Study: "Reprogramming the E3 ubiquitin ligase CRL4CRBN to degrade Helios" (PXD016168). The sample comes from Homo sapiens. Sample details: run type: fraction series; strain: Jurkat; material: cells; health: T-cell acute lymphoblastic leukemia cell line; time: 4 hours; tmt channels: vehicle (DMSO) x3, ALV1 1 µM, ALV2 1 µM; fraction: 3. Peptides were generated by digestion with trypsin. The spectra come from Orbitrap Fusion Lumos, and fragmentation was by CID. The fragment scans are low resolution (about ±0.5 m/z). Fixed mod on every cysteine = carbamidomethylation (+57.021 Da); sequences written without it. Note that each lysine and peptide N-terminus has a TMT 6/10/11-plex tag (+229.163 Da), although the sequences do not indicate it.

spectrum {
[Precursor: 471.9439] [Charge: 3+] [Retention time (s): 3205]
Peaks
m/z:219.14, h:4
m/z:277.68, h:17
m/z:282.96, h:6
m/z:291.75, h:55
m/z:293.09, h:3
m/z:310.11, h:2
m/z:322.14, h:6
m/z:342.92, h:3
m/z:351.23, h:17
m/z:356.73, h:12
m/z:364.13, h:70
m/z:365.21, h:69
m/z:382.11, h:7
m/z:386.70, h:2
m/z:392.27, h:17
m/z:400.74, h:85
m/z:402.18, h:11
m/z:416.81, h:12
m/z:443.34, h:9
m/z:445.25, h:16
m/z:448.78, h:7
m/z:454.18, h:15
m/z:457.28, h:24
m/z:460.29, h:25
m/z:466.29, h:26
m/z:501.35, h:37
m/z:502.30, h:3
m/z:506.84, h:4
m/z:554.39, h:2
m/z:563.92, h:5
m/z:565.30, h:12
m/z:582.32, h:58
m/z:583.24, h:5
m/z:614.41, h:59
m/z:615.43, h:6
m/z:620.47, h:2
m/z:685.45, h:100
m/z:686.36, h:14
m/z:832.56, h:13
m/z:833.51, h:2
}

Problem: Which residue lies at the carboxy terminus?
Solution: Arginine, i.e. R.

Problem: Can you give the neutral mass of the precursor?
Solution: 1412.810 Da, found by subtracting 1.00728 from the m/z and multiplying the difference by 3.

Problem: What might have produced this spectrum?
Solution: TNHFAIVNLR
Confidence: 0.99
Runners-up: nothing close

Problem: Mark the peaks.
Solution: {"b3^2": 291.75, "b5^2": 400.74, "y3": 402.18, "y7^2": 416.81, "b2": 445.25, "b6^2": 457.28, "parent-H2O^3": 466.29, "y4": 501.35, "y4 iso1": 502.30, "b7^2": 506.84, "a3": 554.39, "b8^2": 563.92, "b3-NH3": 565.30, "b3": 582.32, "b3 iso1": 583.24, "y5": 614.41, "y5 iso1": 615.43, "b9^2": 620.47, "y6": 685.45, "y6 iso1": 686.36, "y7": 832.56, "y7 iso1": 833.51}

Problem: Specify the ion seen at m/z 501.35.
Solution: The ion at m/z 501.35 is y4, corresponding to the last 4 residues (VNLR), charge 1+.

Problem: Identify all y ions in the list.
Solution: y3, y4, y5, y6 and y7.